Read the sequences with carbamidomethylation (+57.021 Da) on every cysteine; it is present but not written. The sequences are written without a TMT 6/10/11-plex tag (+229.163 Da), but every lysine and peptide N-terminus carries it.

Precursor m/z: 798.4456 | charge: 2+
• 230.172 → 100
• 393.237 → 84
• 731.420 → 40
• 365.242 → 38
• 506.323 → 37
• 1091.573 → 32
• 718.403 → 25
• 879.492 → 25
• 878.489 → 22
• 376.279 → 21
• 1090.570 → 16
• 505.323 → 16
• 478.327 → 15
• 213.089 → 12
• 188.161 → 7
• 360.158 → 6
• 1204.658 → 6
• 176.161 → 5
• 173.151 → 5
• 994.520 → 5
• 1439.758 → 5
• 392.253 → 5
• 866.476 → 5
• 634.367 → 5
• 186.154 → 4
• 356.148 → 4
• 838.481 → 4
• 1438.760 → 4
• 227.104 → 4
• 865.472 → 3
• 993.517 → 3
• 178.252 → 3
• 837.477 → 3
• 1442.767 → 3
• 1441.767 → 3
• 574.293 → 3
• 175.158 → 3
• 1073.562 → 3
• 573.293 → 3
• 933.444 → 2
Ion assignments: [(376.279, "y1 +K"), (505.323, "y2 +E"), (634.367, "y3 +E"), (731.420, "y4 +P"), (878.489, "y5 +F"), (993.517, "y6 +D"), (1090.570, "y7 +P"), (393.237, "b1 +Y"), (506.323, "b2 +L"), (718.403, "b4 +PD"), (865.472, "b5 +F"), (1091.573, "b7 +PE"), (1073.562, "b7-18"), (365.242, "a1"), (478.327, "a2"), (837.477, "a5"), (213.089, "PD internal"), (227.104, "PE internal"), (356.148, "PEE internal"), (360.158, "PDF internal"), (230.172, "intact tag")]
Possible sequences:
- YLPDFPEEK (confidence 99%)
Mods: only the fixed ones; Chemical formula: C70[13C]8H116N12[15N]2O21; Monoisotopic mass: 1594.8649 Da; Share of listed intensity explained: 83%; Backbone bonds with an ion: 8 of 8; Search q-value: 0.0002; From protein: Threonine synthase (Dhaf_3053, B8G015); Location: 59-67; Residues whose order the peaks leave open: none

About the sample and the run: Sample species: Desulfitobacterium hafniense DCB-2. Conditions of this sample: strain: DCB-2; material: cells; extract: OFF-Gel peptide fraction; fraction: 01. The peptides result from digestion with trypsin. Data were collected with HCD fragmentation on Orbitrap Fusion Lumos.